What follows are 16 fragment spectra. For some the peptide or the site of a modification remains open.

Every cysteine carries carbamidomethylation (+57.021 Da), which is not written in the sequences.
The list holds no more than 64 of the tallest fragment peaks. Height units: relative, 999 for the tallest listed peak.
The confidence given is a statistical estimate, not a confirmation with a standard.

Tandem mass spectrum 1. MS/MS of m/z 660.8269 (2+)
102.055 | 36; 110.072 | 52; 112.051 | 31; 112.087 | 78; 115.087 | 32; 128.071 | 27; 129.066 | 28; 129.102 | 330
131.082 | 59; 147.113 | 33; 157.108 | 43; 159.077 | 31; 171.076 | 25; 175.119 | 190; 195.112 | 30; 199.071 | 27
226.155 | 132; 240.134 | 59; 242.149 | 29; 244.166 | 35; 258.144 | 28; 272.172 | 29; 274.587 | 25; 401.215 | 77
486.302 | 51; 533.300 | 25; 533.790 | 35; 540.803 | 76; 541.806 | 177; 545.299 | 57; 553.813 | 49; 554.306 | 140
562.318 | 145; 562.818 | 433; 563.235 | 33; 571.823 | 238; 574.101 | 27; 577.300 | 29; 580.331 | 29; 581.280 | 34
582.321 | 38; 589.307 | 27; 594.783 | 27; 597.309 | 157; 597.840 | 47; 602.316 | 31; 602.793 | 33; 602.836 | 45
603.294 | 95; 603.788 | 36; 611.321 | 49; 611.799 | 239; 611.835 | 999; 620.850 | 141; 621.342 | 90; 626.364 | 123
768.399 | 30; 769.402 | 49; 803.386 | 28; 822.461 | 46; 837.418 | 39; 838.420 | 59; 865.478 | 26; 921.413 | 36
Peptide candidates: no peptide assigned

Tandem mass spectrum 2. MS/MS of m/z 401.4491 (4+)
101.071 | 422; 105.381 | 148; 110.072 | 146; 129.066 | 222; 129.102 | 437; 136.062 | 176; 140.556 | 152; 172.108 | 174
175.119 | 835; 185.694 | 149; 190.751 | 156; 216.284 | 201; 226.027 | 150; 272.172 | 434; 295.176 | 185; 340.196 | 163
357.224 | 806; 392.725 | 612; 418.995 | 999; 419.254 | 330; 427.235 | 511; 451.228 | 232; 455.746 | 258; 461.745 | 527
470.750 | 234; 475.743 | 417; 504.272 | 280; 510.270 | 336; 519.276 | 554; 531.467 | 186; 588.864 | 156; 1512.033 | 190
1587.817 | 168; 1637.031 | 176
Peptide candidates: unidentified

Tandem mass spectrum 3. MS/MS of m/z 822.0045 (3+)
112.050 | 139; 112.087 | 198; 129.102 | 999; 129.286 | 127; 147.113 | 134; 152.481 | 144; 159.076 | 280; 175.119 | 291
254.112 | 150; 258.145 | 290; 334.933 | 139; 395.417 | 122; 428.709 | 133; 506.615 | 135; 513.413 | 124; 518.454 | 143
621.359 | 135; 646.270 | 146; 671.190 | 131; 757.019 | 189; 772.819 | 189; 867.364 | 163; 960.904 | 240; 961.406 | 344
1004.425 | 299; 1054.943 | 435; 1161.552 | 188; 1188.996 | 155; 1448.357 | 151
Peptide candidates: no peptide assigned

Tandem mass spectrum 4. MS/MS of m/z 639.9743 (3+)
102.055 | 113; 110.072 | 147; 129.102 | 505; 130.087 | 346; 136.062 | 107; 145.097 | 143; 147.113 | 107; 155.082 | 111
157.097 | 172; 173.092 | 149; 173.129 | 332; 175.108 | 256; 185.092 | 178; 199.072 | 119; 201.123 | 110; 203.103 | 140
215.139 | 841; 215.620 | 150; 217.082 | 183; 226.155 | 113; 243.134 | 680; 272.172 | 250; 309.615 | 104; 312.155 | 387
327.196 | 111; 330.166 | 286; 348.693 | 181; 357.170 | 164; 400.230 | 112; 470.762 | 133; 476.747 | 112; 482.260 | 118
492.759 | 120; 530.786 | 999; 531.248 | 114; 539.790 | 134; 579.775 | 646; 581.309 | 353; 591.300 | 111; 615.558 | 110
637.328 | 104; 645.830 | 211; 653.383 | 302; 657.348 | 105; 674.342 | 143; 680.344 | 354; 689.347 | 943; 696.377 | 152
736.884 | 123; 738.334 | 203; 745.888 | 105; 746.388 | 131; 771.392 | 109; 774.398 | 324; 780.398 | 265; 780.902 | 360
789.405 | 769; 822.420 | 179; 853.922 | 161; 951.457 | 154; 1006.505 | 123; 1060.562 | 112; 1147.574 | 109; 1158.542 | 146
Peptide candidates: {"LESLSETPGPSS[+79.9663]PRQPR": "fairly confident, 85%", "LESLSETPGPS[+79.9663]SPRQPR": "doubtful, 10%"}
The site of the modification is ambiguous.
PTMs: phosphorylation on S12; Intensity explained: 61%; Organism: Homo sapiens
Fragment matches (top candidate): 272.172 is y2 | 400.230 is y3 | 653.383 is y5 | 327.196 is y5^2 | 531.248 is y9^2 | 1158.542 is y10 | 579.775 is y10^2 | 738.334 is y13^2 | 243.134 is b2 | 330.166 is b3 | 482.260 is y9-H3PO4^2 | 1060.562 is y10-H3PO4 | 530.786 is y10-H3PO4^2 | 581.309 is y11-H3PO4^2 | 645.830 is y12-H3PO4^2 | 689.347 is y13-H3PO4^2 | 745.888 is y14-H3PO4^2 | 789.405 is y15-H3PO4^2 | 853.922 is y16-H3PO4^2 | 312.155 is b3-H2O | 215.139 is a2 | 155.082 is int. PG | 157.097 is int. PS-CO | 173.129 is int. SL-CO | 185.092 is int. PS | 199.072 is int. ES-H2O | 201.123 is int. SL | 217.082 is int. ES | 102.055 is E immonium | 746.388 is y14-H3PO4^2 iso1

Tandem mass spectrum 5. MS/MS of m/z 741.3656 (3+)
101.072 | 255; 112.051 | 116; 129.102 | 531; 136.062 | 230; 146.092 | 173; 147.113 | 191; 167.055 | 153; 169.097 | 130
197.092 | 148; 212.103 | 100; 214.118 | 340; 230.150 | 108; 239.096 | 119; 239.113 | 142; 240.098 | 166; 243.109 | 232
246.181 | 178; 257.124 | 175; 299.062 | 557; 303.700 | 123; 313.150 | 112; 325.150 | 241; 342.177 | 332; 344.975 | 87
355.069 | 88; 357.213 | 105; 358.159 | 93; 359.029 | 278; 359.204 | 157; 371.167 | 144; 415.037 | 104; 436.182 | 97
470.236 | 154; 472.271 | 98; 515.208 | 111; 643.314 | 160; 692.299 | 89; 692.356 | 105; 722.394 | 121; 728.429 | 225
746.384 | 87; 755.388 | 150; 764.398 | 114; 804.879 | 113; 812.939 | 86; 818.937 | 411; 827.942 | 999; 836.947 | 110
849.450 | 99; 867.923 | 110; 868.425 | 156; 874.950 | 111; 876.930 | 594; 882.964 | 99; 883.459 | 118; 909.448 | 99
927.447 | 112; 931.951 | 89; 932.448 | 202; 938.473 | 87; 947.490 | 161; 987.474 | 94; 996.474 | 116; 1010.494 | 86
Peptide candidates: no confident match

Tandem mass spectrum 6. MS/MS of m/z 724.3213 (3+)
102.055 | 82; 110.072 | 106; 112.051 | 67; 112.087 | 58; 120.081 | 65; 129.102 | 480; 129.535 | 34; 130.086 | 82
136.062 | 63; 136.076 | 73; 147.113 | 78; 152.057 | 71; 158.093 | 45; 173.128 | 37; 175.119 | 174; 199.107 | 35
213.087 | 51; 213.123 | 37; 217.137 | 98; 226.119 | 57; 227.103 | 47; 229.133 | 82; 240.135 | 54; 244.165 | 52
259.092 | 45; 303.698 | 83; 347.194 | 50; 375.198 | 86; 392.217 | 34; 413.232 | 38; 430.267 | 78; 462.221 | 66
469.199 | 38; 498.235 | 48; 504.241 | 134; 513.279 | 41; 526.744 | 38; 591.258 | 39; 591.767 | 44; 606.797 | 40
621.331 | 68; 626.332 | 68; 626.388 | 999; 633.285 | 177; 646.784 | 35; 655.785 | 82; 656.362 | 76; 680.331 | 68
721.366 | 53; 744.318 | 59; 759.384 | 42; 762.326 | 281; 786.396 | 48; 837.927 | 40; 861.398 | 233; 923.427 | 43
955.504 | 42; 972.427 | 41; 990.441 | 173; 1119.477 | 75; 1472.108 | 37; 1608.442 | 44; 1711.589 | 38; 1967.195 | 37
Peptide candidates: {"KRS[+79.9663]VAVSDEEEVEEEAER": "leaning, 80%", "KRSVAVS[+79.9663]DEEEVEEEAER": "doubtful, 20%"}
The site of the modification is ambiguous.
Organism: Homo sapiens
Fragment matches (top candidate): 175.119 is y1 | 375.198 is y3 | 504.241 is y4 | 633.285 is y5 | 762.326 is y6 | 861.398 is y7 | 990.441 is y8 | 1119.477 is y9 | 721.366 is b6 | 923.427 is b8 | 462.221 is b8^2 | 526.744 is b9^2 | 591.258 is b10^2 | 655.785 is b11^2 | 158.093 is y1-NH3 | 744.318 is y6-H2O | 972.427 is y8-H2O | 413.232 is b8-H3PO4^2 | 606.797 is b11-H3PO4^2 | 646.784 is b11-H2O^2 | 102.055 is E immonium | 112.087 is R-NH3 immonium | 591.767 is b10^2 iso1

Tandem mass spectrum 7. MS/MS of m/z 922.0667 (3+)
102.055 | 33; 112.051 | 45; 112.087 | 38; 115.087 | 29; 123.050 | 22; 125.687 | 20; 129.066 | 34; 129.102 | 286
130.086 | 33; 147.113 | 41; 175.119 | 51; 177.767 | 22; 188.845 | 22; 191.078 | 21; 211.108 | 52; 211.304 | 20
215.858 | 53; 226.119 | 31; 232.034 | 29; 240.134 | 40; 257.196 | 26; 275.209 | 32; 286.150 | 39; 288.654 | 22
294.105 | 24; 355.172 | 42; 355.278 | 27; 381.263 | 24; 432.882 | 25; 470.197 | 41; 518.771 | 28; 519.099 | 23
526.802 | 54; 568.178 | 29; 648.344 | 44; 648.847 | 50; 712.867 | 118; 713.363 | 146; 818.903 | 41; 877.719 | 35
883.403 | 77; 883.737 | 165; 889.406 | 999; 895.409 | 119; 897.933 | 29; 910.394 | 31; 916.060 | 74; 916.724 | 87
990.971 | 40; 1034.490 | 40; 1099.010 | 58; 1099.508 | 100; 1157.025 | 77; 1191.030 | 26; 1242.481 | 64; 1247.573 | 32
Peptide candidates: no peptide assigned

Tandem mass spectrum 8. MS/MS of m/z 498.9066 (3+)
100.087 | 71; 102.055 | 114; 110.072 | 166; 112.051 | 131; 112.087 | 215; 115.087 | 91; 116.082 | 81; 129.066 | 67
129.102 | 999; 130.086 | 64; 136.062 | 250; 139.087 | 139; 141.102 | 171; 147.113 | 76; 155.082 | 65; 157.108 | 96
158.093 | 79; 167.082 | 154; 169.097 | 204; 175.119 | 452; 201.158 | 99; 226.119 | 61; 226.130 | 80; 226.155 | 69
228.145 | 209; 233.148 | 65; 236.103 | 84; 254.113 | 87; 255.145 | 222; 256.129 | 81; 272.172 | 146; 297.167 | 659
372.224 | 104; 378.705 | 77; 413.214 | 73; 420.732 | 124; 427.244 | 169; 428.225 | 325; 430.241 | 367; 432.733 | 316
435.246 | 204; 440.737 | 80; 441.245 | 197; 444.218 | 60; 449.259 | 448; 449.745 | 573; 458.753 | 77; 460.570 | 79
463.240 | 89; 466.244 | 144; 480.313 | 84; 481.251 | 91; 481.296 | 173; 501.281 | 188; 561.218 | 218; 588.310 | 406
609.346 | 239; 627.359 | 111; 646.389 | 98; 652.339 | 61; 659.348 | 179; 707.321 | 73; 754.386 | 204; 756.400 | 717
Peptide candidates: no reliable match

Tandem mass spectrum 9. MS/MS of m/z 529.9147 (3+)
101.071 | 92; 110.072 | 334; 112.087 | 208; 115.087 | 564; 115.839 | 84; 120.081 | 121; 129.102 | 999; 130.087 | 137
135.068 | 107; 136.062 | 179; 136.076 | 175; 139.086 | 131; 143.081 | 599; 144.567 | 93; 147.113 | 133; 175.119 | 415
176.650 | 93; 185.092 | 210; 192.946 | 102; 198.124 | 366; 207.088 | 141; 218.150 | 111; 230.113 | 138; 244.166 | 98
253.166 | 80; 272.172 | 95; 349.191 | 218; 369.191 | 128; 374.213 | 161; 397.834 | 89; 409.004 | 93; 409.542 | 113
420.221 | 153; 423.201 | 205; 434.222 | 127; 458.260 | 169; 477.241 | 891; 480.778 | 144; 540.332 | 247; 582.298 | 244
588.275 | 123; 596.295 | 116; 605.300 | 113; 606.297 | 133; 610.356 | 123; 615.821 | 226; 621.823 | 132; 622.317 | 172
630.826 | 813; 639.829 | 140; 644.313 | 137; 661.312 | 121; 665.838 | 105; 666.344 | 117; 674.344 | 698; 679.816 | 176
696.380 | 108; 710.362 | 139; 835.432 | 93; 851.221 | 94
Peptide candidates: {"AASPFRSS[+79.9663]VQGASSR": "tentative, 60%", "AASPFRS[+79.9663]SVQGASSR": "tentative, 40%"}
The site of the modification is ambiguous.
Organism: Homo sapiens
Fragment matches (top candidate): 175.119 is y1 | 420.221 is y4 | 477.241 is y5 | 605.300 is y6 | 679.816 is y12^2 | 143.081 is b2 | 230.113 is b3 | 588.275 is y6-NH3 | 582.298 is y11-H3PO4^2 | 630.826 is y12-H3PO4^2 | 674.344 is y13-H3PO4^2 | 115.087 is a2 | 185.092 is int. SP | 101.071 is Q immonium | 112.087 is R-NH3 immonium | 120.081 is F immonium

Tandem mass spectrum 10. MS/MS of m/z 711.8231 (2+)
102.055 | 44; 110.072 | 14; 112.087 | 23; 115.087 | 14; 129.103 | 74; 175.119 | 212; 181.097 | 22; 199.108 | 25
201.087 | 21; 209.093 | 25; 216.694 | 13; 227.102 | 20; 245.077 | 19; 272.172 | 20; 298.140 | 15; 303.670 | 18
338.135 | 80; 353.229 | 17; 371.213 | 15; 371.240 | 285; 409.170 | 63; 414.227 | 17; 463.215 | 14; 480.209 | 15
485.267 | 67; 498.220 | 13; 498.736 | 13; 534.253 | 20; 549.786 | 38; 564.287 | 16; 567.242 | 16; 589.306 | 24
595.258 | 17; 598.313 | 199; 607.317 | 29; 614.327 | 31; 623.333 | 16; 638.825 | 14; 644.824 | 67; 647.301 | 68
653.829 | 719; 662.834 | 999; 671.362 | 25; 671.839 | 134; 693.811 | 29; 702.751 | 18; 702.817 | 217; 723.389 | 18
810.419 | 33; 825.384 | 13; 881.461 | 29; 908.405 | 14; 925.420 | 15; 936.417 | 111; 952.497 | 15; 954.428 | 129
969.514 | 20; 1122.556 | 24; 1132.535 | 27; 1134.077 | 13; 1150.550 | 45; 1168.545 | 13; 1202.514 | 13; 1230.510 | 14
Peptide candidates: {"EPEAASSRGS[+79.9663]PVR": "fairly confident, 95%"}
PTMs: phosphorylation on S10; Intensity explained: 63%; Organism: Homo sapiens
Fragment matches: 175.119 is y1 | 371.240 is y3 | 595.258 is y5 | 925.420 is y8 | 463.215 is y8^2 | 498.736 is y9^2 | 534.253 is y10^2 | 647.301 is y12^2 | 227.102 is b2 | 498.220 is b5 | 353.229 is y3-H2O | 908.405 is y8-NH3 | 414.227 is y8-H3PO4^2 | 969.514 is y10-H3PO4 | 485.267 is y10-H3PO4^2 | 549.786 is y11-H3PO4^2 | 598.313 is y12-H3PO4^2 | 209.093 is b2-H2O | 338.135 is b3-H2O | 409.170 is b4-H2O | 480.209 is b5-H2O | 567.242 is b6-H2O | 954.428 is b10-H3PO4 | 1150.550 is b12-H3PO4 | 1230.510 is b12-H2O | 102.055 is a1 | 199.108 is a2 | 662.834 is precursor-H3PO4^2 | 702.817 is precursor-H2O^2 | 201.087 is int. EA | 298.140 is int. PEA | 112.087 is R-NH3 immonium

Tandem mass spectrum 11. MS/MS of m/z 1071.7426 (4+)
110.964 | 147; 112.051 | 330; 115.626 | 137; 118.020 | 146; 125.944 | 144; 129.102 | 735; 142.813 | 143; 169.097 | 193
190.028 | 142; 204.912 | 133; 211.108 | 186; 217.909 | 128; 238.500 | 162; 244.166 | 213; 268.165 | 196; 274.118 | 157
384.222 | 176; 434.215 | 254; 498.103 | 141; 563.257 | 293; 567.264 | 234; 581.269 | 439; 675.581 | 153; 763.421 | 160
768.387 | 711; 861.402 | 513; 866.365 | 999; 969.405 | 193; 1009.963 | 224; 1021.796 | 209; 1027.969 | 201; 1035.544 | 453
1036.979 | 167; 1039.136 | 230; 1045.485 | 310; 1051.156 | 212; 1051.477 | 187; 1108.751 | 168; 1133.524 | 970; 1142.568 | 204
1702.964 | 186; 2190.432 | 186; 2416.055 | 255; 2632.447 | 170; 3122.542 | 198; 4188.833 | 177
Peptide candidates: unassigned

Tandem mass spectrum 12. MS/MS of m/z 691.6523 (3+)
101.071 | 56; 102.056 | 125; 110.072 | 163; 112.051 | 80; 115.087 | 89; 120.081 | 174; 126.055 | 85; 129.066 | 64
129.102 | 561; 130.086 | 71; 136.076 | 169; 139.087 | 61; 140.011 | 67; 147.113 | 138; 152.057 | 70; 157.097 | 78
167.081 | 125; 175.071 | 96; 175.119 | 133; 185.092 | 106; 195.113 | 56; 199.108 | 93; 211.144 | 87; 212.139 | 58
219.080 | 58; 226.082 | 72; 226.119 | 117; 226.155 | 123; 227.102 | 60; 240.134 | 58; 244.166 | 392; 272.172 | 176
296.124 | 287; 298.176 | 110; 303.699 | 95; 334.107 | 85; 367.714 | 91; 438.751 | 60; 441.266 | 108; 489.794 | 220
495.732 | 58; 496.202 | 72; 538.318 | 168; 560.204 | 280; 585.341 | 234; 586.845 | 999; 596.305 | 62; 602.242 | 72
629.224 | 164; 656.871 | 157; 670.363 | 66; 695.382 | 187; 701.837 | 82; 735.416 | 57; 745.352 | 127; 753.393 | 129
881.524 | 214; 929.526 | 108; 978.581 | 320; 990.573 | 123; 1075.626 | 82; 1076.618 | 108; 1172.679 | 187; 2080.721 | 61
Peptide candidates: {"SSS[+79.9663]PEAM[+15.9949]DPPPPKAPPFPK": "fairly confident, 95%"}
PTMs: phosphorylation on S3 and oxidation on M7; Intensity explained: 53%; Organism: Homo sapiens
Fragment matches: 147.113 is y1 | 244.166 is y2 | 585.341 is y5 | 881.524 is y8 | 441.266 is y8^2 | 978.581 is y9 | 489.794 is y9^2 | 1075.626 is y10 | 538.318 is y10^2 | 1172.679 is y11 | 586.845 is y11^2 | 753.393 is y14^2 | 175.071 is b2 | 129.102 is y1-H2O | 130.086 is y1-NH3 | 226.155 is y2-H2O | 334.107 is int. AM[+15.9949]D | 560.204 is int. PEAM[+15.9949]D | 102.056 is E immonium | 120.081 is F immonium | 1076.618 is y10 iso1

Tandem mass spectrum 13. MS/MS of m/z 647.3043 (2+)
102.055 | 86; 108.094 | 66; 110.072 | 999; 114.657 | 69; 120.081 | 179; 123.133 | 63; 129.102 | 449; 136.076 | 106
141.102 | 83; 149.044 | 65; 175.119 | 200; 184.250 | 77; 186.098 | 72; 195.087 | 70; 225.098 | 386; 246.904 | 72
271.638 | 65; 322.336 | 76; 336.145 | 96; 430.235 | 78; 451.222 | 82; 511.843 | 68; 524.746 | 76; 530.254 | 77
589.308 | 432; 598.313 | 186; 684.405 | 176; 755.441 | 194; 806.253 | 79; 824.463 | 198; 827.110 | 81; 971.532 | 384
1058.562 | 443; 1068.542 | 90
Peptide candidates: {"HSFS[+79.9663]AGPELLR": "confident, 99%"}
PTMs: phosphorylation on S4; Intensity explained: 58%; Organism: Homo sapiens
Fragment matches: 175.119 is y1 | 684.405 is y6 | 755.441 is y7 | 225.098 is b2 | 824.463 is y8-H3PO4 | 971.532 is y9-H3PO4 | 1058.562 is y10-H3PO4 | 598.313 is precursor-H3PO4^2 | 102.055 is E immonium | 110.072 is H immonium | 120.081 is F immonium

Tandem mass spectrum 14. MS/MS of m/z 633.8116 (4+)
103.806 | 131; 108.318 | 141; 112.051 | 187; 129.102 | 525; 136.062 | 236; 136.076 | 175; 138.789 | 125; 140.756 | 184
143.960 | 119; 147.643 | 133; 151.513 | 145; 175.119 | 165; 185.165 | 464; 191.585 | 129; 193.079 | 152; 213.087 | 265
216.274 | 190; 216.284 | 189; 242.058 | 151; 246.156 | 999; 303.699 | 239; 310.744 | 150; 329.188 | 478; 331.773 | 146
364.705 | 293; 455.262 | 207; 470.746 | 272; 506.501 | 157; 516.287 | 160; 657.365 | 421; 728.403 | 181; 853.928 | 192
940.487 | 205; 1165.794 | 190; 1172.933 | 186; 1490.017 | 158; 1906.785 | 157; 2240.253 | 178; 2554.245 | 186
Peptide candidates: none found

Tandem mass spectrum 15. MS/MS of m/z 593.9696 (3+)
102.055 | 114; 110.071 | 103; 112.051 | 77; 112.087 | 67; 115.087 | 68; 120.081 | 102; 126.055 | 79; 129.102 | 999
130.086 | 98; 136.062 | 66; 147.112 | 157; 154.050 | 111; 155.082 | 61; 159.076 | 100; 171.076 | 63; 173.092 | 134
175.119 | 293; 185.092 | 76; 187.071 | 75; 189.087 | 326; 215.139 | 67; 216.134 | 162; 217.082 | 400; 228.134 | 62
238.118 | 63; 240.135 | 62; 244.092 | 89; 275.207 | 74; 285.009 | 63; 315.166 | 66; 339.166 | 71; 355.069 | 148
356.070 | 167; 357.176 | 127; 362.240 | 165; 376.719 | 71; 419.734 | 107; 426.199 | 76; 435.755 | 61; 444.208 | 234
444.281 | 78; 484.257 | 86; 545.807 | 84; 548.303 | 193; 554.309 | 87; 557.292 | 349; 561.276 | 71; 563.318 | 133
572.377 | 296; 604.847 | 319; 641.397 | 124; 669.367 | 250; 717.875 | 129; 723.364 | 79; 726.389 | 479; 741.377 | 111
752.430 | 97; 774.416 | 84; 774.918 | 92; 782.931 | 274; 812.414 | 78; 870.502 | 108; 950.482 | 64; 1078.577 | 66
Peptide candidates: {"DAKEIPSATQS[+79.9663]PISKK": "fairly confident, 95%"}
PTMs: phosphorylation on S11; Intensity explained: 39%; Organism: Homo sapiens
Fragment matches: 147.112 is y1 | 275.207 is y2 | 362.240 is y3 | 572.377 is y5 | 187.071 is b2 | 315.166 is b3 | 444.208 is b4 | 557.292 is b5 | 741.377 is b7 | 812.414 is b8 | 129.102 is y1-H2O | 130.086 is y1-NH3 | 641.397 is y6-H3PO4 | 870.502 is y8-H3PO4 | 435.755 is y8-H3PO4^2 | 563.318 is y11-H3PO4^2 | 426.199 is b4-H2O | 723.364 is b7-H2O | 159.076 is a2 | 357.176 is int. PSAT | 102.055 is E immonium

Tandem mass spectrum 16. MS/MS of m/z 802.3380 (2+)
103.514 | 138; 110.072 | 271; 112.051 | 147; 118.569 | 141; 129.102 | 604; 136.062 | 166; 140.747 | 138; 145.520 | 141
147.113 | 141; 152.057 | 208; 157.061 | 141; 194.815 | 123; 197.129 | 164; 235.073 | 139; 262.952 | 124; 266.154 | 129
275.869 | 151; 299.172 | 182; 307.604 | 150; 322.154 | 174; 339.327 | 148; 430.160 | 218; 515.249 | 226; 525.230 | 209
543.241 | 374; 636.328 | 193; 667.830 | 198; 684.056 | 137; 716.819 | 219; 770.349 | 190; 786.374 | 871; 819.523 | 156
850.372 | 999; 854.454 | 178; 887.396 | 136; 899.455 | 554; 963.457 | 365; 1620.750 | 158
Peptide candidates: none found

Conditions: organism=Homo sapiens. Instrument for these spectra: Q Exactive HF.